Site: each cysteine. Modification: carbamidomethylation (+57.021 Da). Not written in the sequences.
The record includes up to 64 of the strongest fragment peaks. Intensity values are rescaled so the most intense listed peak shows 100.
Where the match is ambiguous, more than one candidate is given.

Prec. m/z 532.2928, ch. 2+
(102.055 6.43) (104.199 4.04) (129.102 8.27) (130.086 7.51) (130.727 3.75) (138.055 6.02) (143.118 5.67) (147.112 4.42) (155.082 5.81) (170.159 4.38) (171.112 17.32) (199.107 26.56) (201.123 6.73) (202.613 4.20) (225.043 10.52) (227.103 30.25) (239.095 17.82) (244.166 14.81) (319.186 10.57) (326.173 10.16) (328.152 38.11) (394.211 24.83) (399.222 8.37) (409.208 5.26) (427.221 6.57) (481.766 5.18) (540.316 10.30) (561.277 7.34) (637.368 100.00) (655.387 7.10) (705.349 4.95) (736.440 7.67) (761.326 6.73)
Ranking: {"TPEVPPAQPK": "99%"}
Modified residues: none
Chemical formula: C48H78N12O15
Cleavages seen: 7 of 9
Protein match: Protein PRRC2C (PRRC2C, Q9Y520)
Position in protein: 96-105
Neutral mass: 1062.571 Da
Residues the ladder does not order: P6-Q8
What each peak is: 147.112 y1+ +K | 244.166 y2+ +P | 540.316 y5+ +PAQ | 637.368 y6+ +P | 319.186 y6++ | 736.440 y7+ +V | 481.766 y9++ +PE | 199.107 b2+ +TP | 328.152 b3+ +E | 427.221 b4+ +V | 129.102 y1-H2O+ | 130.086 y1-NH3+ | 409.208 b4-H2O+ | 171.112 a2+ | 399.222 a4+ | 227.103 int. PE | 326.173 int. PEV | 394.211 int. PPAQ | 102.055 imm. E

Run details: The sample was prepared from Homo sapiens. Conditions of this sample: strain: OSU-CLL; material: cells; treatment: alkyne-tagged analog 19; time: 2 h; extract: click-chemistry biotin azide streptavidin pull-down, tryptic digest. The protease used was trypsin. Fragmentation was carried out by HCD, with Orbitrap Fusion Lumos as the instrument.